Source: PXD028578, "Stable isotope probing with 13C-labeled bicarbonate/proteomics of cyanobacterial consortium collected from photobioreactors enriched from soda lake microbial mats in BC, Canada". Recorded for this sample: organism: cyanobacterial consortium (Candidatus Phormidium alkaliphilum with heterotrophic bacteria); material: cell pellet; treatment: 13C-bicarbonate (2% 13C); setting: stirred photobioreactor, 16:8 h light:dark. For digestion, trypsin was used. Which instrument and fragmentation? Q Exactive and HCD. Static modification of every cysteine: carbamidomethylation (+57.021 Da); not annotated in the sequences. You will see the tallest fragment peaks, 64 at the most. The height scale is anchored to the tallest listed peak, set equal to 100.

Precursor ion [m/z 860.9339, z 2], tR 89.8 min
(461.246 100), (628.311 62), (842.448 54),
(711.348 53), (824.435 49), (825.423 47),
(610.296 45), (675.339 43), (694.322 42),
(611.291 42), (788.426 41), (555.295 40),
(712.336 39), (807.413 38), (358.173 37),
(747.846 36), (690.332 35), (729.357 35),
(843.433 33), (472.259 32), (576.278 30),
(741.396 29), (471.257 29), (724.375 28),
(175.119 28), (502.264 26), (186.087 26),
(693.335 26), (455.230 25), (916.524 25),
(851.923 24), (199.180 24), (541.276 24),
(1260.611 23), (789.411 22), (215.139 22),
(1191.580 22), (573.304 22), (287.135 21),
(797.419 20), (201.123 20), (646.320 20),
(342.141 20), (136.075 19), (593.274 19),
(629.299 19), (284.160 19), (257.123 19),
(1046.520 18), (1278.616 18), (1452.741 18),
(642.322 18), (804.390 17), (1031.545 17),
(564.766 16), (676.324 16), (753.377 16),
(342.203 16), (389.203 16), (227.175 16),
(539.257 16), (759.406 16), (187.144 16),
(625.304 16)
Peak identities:
175.119,y1 +R
461.246,y4 +TAN
576.278,y5 +D
675.339,y6 +V
788.426,y7 +I
916.524,y8 +K
1031.545,y9 +D
1191.580,y10 +C
1278.616,y11 +S
690.332,y12++ +T
747.846,y13++ +D
804.390,y14++ +L
227.175,b2 +LL
342.203,b3 +D
1046.520,b9
573.304,b10++ +V
1260.611,b11 +D
199.180,a2
851.923,p-H2O++
287.135,int TAN
First choice: LLDTSCDKIVDTANR
Estimated probability: 99%
Molecular formula: C70H121N21O27S
Intensity explained: 32%
Order not fixed by the main ion series: T12-N14